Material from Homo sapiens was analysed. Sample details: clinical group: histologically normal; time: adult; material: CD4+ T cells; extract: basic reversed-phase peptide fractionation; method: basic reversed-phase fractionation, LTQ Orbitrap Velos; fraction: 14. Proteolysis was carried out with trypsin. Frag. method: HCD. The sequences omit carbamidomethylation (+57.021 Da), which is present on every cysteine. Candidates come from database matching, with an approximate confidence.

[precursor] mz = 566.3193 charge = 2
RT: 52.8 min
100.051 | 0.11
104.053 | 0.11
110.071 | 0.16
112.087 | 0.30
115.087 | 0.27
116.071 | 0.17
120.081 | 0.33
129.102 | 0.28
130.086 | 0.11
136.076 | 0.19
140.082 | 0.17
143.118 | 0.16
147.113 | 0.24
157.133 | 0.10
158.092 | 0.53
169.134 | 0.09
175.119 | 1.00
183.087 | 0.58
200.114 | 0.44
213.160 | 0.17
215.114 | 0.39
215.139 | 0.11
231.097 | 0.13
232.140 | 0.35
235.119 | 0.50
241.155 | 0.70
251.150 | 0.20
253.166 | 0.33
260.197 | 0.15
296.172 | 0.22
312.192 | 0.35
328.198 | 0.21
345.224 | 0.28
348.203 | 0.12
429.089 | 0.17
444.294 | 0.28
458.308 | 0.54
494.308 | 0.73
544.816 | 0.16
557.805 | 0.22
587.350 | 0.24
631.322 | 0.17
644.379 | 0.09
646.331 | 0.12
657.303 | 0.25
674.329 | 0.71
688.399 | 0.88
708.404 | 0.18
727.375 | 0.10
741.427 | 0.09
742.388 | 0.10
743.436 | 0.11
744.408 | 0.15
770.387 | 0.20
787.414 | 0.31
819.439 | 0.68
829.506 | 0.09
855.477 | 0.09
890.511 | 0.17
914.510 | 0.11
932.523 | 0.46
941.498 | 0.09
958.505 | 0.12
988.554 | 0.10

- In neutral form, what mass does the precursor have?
  Neutral mass: 1130.624 Da; formula: (m/z − 1.00728) × 2.

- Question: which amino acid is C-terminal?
  That is arginine (R).

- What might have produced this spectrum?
  #1 (carb)-RLMTEILGR (99%)

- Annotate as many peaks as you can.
  imm. M (104.053), imm. R-17 (112.087), y1-17 (158.092), y1 (175.119), b1 (200.114), y2-17 (215.114), TE internal (231.097), y2 (232.140), b2-17 (296.172), y3-17 (328.198), y3 (345.224), y4 (458.308), p-17(2+) (557.805), y5 (587.350), a5 (646.331), b5-17 (657.303), b5 (674.329), y6 (688.399), b6-17 (770.387), b6 (787.414), y7 (819.439), y8-18 (914.510), y8 (932.523)

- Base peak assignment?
  Peak at m/z 175.119, assigned y1: the last residue (R), charge 1+.